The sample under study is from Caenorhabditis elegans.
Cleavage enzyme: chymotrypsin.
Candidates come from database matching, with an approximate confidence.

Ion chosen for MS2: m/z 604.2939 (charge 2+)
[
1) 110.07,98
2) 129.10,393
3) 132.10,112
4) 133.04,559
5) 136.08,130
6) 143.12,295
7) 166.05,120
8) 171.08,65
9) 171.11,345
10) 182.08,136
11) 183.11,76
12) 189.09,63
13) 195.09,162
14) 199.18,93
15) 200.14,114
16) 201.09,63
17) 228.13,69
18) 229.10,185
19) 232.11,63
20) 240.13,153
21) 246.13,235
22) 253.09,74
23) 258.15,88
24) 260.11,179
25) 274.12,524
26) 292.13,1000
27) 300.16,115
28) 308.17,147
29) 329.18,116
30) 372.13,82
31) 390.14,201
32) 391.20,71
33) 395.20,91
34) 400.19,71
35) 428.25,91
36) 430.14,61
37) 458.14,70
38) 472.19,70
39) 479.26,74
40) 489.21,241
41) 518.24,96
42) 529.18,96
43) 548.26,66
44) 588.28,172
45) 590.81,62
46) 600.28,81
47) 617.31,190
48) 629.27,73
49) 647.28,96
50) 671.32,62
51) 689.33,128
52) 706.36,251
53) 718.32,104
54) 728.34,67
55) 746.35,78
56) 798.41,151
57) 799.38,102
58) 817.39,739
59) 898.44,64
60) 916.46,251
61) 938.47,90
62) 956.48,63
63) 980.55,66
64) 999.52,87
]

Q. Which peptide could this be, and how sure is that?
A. VAEKC[Carbamidomethyl]TQVC[Carbamidomethyl]L
Confidence in the match: confident, 99%
Close rivals: -

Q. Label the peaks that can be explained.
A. y1 at 132.10 | imm(C(cam)) at 133.04 | a2 at 143.12 | b2 at 171.11 | y2-18 at 274.12 | y2 at 292.13 | b3 at 300.16 | int AEK at 329.18 | int C[Carbamidomethyl]TQ-18 at 372.13 | int C[Carbamidomethyl]TQ at 390.14 | y3 at 391.20 | b7-18^2 at 400.19 | b4 at 428.25 | int AEKC[Carbamidomethyl] at 489.21 | int KC[Carbamidomethyl]TQ at 518.24 | b5 at 588.28 | b6-18 at 671.32 | b6 at 689.33 | b7-18 at 799.38 | b7 at 817.39 | b8-18 at 898.44 | b8 at 916.46

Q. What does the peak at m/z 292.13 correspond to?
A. That peak, m/z 292.13, is y2: the last 2 residues (CL), charge 1+.

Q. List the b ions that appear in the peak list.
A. b2, b3, b4, b5, b6, b7 and b8.

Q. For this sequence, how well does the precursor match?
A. The error is -0.4 ppm relative to the theoretical m/z of 604.2941.

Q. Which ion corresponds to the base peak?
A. m/z 292.13 is assigned as y2, that is, the last 2 residues (CL), charge 1+.